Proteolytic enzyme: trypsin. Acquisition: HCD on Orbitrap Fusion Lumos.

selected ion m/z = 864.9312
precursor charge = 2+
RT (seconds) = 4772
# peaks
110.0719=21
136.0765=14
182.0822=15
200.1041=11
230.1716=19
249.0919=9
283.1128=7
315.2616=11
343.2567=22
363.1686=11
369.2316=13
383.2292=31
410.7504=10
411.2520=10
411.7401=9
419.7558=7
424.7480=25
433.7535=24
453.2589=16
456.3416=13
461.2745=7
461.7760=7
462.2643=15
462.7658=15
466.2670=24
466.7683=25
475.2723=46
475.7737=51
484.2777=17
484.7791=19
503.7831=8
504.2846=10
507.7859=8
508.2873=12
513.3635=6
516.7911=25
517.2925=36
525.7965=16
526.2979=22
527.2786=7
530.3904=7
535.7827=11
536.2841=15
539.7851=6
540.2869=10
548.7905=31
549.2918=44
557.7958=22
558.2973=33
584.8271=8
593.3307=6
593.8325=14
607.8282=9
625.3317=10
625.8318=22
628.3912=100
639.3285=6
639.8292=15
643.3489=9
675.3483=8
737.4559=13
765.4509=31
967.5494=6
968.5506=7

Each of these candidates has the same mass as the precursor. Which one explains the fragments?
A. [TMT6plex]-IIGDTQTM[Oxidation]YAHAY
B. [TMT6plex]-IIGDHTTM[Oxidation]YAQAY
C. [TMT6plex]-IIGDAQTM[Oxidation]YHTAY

B
b and y ion matches: 5 for A, 11 for B and 5 for C.

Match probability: 0.99
Labelled peaks: 628.3912: b4, 475.7737: b7-H2O++ isotope, 475.2723: b7-H2O++, 765.4509: b5, 548.7905: b8-H2O++, 424.7480: b6-H2O++, 433.7535: b6++, 557.7958: b8++, 343.2567: b1, 110.0719: H immonium, 230.1716: cleaved tag, 484.7791: b7++ isotope, 484.2777: b7++, 182.0822: y1, 136.0765: Y immonium, 456.3416: b2, 737.4559: a5, 363.1686: y3-H2O, 315.2616: a1, 968.5506: b7 isotope, 639.3285: b9++, 967.5494: b7, 513.3635: b3